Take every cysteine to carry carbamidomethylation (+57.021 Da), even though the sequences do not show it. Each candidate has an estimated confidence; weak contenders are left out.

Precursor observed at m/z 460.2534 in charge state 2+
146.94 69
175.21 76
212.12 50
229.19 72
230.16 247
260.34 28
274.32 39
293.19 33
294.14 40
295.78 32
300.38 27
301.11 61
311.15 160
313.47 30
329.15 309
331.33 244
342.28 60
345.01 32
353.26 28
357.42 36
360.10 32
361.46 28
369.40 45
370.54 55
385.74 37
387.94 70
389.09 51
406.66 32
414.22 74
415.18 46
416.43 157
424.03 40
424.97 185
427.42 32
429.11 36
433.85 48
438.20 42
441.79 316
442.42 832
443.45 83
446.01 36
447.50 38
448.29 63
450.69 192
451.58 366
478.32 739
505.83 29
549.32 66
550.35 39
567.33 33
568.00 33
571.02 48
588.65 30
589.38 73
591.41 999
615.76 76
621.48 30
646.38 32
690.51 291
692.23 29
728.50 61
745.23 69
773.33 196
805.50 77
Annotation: 175.21 [y1 +R], 274.32 [y2 +V], 331.33 [y3 +G], 478.32 [y4 +F], 591.41 [y5 +I], 690.51 [y6 +V], 230.16 [b2 +DN], 329.15 [b3 +V], 442.42 [b4 +I], 589.38 [b5 +F], 646.38 [b6 +G], 212.12 [b2-H2O], 311.15 [b3-H2O], 728.50 [b7-NH3], 451.58 [precursor-H2O²⁺], 443.45 [b4 isotope]
Top hit: DNVIFGVR
Assignment confidence: 99%
Modified residues: none
Precursor error: -0.1 ppm
Matched intensity: 61%
Backbone bonds with an ion: 6 of 7
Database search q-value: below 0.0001
Measured neutral mass: 918.492 Da

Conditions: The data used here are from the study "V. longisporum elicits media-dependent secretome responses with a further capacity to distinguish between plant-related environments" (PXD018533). Derived from Verticillium longisporum. Sample details: strain: Vl43; material: culture supernatant (exoproteome); medium: simulated xylem medium; time: 4 days in test medium after 4 days pre-culture. Cleavage enzyme: trypsin. MS instrument: LTQ Orbitrap Velos | fragmentation: CID. Fragment masses are of low resolution, good to about 0.5 m/z.